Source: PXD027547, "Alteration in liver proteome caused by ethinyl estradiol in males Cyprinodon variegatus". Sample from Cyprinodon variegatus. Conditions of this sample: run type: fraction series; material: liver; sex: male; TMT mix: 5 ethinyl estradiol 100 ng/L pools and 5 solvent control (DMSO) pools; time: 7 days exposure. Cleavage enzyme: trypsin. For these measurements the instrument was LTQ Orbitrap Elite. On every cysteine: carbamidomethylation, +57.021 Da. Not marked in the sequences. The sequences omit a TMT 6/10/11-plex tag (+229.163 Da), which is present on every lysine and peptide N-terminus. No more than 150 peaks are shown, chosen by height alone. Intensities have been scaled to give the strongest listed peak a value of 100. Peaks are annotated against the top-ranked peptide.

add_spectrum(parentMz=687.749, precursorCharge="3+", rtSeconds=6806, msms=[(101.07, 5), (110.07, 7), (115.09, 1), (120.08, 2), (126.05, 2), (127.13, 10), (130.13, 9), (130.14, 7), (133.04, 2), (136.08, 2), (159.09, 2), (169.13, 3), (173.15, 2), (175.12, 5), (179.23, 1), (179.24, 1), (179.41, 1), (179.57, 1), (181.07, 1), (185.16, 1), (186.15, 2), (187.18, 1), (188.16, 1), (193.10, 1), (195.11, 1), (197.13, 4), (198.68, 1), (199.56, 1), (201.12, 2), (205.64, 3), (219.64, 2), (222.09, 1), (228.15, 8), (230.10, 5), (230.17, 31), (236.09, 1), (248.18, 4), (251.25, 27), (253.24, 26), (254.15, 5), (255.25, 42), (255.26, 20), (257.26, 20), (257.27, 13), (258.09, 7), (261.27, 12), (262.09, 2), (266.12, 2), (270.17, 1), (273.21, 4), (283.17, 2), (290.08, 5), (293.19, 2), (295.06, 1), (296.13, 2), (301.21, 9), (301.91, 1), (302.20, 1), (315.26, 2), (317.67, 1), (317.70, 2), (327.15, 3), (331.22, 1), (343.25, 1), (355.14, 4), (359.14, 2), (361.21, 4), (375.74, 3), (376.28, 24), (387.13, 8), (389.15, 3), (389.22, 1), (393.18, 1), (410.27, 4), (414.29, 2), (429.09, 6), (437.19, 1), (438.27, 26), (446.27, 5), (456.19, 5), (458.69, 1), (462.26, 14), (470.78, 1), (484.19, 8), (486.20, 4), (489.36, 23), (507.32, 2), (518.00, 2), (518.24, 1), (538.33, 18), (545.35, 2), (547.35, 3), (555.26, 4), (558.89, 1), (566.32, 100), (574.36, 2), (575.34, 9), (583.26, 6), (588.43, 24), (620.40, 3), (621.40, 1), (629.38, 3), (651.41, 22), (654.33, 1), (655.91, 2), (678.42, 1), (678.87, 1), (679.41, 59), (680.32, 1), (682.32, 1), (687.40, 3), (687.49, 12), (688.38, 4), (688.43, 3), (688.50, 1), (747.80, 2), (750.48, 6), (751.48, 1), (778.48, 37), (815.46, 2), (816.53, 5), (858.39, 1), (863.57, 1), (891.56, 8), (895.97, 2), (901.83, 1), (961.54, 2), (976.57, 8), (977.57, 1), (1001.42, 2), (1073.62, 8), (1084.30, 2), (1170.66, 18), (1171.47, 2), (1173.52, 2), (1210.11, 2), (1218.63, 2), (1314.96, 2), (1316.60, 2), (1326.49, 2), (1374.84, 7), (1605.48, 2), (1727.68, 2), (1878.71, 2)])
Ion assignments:
566.32	b3+
679.41	b4+
778.48	b5+
230.17	intact tag
438.27	b2+
588.43	y3+
376.28	y1+
489.36	y2+
651.41	a4+
538.33	a3+
1170.66	y8+
127.13	tag reporter
301.21	b1+
130.13	tag reporter
387.13	int PCE
891.56	b6+
976.57	y6+
484.19	int PPCE
1073.62	y7+
130.14	tag reporter
258.09	int PC
110.07	imm. H
583.26	int PPCEV
750.48	a5+
101.07	imm. Q
230.10	int PC-CO
816.53	y5+
290.08	int CE
486.20	int PCEV
355.14	int PPC
410.27	a2+
273.21	a1+
389.15	int CEV
133.04	imm. C(cam)
219.64	b2++
262.09	int CE-CO
266.12	int HQ
195.11	int PP
863.57	a6+
682.32	int PPCEVV
678.87	b10-H2O++
977.57	y6+ 13C
751.48	a5+ 13C
Assignment: AHQLVLPPCEVVIK (very strong, 99%)
PTMs: only the fixed ones | Theoretical neutral mass: 2060.2222 Da | Matched intensity: 58% | Cleavages seen: 12 of 13 | Protein: Family with sequence similarity 120 member C (A0A3Q2CRZ1) | Residues: 285-298 | Order not fixed by the main ion series: E10-V11